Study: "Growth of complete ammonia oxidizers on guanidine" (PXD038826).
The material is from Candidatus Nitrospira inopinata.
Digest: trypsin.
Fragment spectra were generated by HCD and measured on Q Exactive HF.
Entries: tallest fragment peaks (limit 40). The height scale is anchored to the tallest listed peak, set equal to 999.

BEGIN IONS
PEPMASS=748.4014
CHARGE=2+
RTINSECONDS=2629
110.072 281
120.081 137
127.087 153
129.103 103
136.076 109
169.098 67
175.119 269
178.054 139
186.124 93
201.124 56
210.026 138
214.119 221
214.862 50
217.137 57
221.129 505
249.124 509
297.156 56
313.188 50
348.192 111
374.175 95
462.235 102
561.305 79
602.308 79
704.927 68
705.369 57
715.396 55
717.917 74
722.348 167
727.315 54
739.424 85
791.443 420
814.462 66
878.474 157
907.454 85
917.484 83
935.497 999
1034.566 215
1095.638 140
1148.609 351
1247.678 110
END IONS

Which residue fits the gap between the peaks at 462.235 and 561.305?
The match is valine (V): gap 99.070, residue mass 99.068.

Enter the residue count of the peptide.
Residues: 14.

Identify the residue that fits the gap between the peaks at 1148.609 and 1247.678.
Observed difference: 99.069. Matching residue: valine (V). Residue mass: 99.068.

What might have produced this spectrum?
TFVNVGSPSSVFVR [99%]

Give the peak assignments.
y1	175.119
y7	791.443
y8	878.474
y9	935.497
y10	1034.566
y11	1148.609
y12	1247.678
b2	249.124
b3	348.192
b4	462.235
b5	561.305
y9-H2O	917.484
a2	221.129
int VN-CO	186.124
int VN	214.119
int VNV	313.188
imm(F)	120.081

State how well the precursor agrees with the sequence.
Expected m/z 748.3988; deviation +3.5 ppm.

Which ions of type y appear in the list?
y1, y7, y8, y9, y10, y11 and y12.